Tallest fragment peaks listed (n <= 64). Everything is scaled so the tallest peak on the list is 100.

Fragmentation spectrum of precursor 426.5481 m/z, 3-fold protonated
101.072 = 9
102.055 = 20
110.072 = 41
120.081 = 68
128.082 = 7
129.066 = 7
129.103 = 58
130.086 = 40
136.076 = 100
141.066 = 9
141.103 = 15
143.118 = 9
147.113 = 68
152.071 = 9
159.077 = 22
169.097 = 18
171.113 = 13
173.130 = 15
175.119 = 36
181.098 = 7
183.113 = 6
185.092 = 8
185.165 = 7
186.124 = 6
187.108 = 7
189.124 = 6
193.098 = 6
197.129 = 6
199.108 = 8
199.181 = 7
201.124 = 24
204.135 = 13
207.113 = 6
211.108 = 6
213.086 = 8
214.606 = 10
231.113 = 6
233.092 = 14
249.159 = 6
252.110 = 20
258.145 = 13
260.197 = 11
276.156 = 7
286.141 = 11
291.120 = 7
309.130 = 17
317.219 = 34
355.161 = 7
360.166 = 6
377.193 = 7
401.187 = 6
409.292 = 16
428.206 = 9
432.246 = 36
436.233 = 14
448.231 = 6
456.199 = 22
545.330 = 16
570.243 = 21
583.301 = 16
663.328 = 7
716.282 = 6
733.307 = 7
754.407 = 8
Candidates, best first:
#1 HNGFNYIDGLK | 0.99
Modified residues: none
Mass error: +1.9 ppm
Explained intensity: 58%
Bond coverage: 9 of 10
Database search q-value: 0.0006
Protein: NADH dehydrogenase [ubiquinone] 1 alpha subcomplex subunit 10, mitochondrial (nuo-4, Q21233)
Position in protein: 51-61
Peak assignments:
147.113	y1+
260.197	y2+
317.219	y3+
432.246	y4+
545.330	y5+
252.110	b2+
309.130	b3+
456.199	b4+
570.243	b5+
733.307	b6+
129.103	y1-H2O+
130.086	y1-NH3+
291.120	b3-H2O+
716.282	b6-NH3+
428.206	a4+
143.118	internal GL-CO
171.113	internal GL
286.141	internal IDG
110.072	Imm-H
120.081	Imm-F
136.076	Imm-Y

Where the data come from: The study's record names Caenorhabditis elegans and Homo sapiens. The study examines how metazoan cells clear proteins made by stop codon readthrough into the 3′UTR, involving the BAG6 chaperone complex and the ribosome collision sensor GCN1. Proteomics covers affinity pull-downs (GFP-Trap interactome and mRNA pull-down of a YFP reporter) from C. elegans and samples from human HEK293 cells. For digestion, trypsin was used. Tandem mass spectra were obtained on Q Exactive HF by means of HCD fragmentation.